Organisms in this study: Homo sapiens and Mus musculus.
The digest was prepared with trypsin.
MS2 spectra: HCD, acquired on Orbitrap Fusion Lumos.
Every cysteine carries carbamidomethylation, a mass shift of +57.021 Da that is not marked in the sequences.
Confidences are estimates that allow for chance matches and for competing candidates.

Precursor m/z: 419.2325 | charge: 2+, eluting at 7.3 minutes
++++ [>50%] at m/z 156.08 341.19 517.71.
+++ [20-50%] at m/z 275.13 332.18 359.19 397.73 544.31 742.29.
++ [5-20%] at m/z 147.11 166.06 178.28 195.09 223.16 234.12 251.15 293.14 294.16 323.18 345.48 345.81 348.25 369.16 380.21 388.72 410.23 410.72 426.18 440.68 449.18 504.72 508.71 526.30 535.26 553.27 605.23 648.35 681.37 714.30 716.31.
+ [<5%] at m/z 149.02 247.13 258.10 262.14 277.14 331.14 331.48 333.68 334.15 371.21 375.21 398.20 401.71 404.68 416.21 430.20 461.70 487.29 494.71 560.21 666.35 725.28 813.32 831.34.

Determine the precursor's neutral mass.
The neutral mass is 836.450 Da, from (m/z − 1.00728) × 2.

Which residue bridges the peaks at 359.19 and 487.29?
Subtraction gives 128.10, which matches the residue mass of lysine (K) (128.09).

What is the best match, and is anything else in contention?
(carb)-LHGKPDK - 85%

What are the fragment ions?
- y1, 147.11
- y2, 262.14
- b2, 294.16
- a3, 323.18
- y6-18^2, 332.18
- y6^2, 341.19
- y3, 359.19
- internal GKPD, 398.20
- prec-18^2, 410.23
- prec-17^2, 410.72
- y4, 487.29
- y5-18, 526.30
- y5, 544.31
- y6, 681.37

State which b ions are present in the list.
b2.

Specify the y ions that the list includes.
y1, y2, y3, y4, y5 and y6.

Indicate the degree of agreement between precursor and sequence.
The m/z should be 419.2325 in theory, so the error is 0.0 ppm.